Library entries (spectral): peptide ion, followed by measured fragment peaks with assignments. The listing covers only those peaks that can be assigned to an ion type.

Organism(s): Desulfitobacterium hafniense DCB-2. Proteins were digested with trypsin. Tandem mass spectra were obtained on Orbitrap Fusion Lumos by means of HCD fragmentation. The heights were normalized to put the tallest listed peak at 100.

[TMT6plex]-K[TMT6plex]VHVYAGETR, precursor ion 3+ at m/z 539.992
- 110.072 = 30 = immonium H
- 136.076 = 16 = immonium Y
- 158.093 = 18 = y1-17
- 175.120 = 51 = y1
- 230.171 = 100 = cleaved tag
- 259.141 = 10 = y2-17
- 276.168 = 64 = y2
- 294.219 = 14 = b1^2+
- 343.753 = 16 = b2^2+
- 412.284 = 59 = b3^2+
- 461.817 = 28 = b4^2+
- 534.316 = 15 = precursor-17^3+
- 534.646 = 19 = precursor-17^3+ 13C
- 543.349 = 17 = b5^2+
- 587.435 = 10 = b1
- 671.901 = 15 = b8^2+
- 696.334 = 34 = y6
- 795.401 = 29 = y7
- 932.465 = 16 = y8
Estimated probability: 99%

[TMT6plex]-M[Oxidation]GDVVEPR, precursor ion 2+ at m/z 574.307
- 102.056 = 2 = immonium E
- 112.088 = 2 = immonium R-17
- 158.094 = 6 = y1-17
- 175.120 = 22 = y1
- 230.172 = 12 = cleaved tag
- 254.163 = 3 = y2-18
- 255.147 = 22 = y2-17
- 272.174 = 100 = y2
- 485.260 = 38 = b3-64
- 500.287 = 2 = y4
- 542.308 = 88 = precursor-64^2+
- 549.259 = 6 = b3
- 584.329 = 23 = b4-64
- 599.356 = 21 = y5
- 648.328 = 6 = b4
- 683.398 = 23 = b5-64
- 714.383 = 3 = y6
- 747.397 = 4 = b5
- 771.405 = 17 = y7
- 812.441 = 44 = b6-64
- 876.440 = 5 = b6
Estimated probability: 99%

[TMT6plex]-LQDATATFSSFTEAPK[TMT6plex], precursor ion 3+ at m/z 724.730
- 120.082 = 58 = immonium F
- 155.083 = 4 = internal AT-18
- 173.093 = 3 = internal AT
- 203.104 = 3 = internal TE-28
- 221.130 = 7 = internal TF-28
- 230.172 = 27 = cleaved tag
- 231.099 = 6 = internal TE
- 231.115 = 7 = internal TF-18
- 237.170 = 6 = y2^2+
- 249.125 = 5 = internal TF
- 343.257 = 6 = b1
- 376.279 = 27 = y1
- 471.317 = 6 = b2
- 473.332 = 100 = y2
- 544.370 = 25 = y3
- 586.344 = 26 = b3
- 655.403 = 4 = y4-18
- 657.382 = 23 = b4
- 673.414 = 13 = y4
- 730.436 = 4 = a5
- 740.420 = 12 = b5-18
- 758.431 = 29 = b5
- 774.462 = 17 = y5
- 811.457 = 6 = b6-18
- 829.468 = 33 = b6
- 912.506 = 35 = b7-18
- 930.516 = 28 = b7
- 1059.575 = 6 = b8-18
- 1077.585 = 8 = b8
- 1146.607 = 4 = b9-18
- 1164.617 = 6 = b9
- 1233.640 = 10 = b10-18
Estimated probability: 99%

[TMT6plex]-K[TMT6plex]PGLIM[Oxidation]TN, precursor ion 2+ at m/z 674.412
- 133.062 = 23 = y1
- 216.099 = 7 = y2-18
- 217.083 = 8 = y2-17
- 230.172 = 70 = cleaved tag
- 234.110 = 19 = y2
- 268.167 = 27 = internal PGL
- 317.148 = 5 = y3-64
- 363.136 = 5 = y3-18
- 381.252 = 9 = internal PGLI
- 427.800 = 100 = b4^2+
- 484.342 = 88 = b5^2+
- 557.860 = 20 = b6^2+
- 559.436 = 26 = a1
- 587.432 = 81 = b1
- 642.411 = 67 = precursor-64^2+
- 665.898 = 5 = precursor-17^2+
- 697.391 = 21 = y7-64
- 741.506 = 20 = b3
- 761.389 = 11 = y7
- 826.596 = 27 = a4
- 854.590 = 40 = b4
- 939.680 = 9 = a5
- 967.675 = 22 = b5
- 1050.712 = 5 = b6-64
Estimated probability: 99%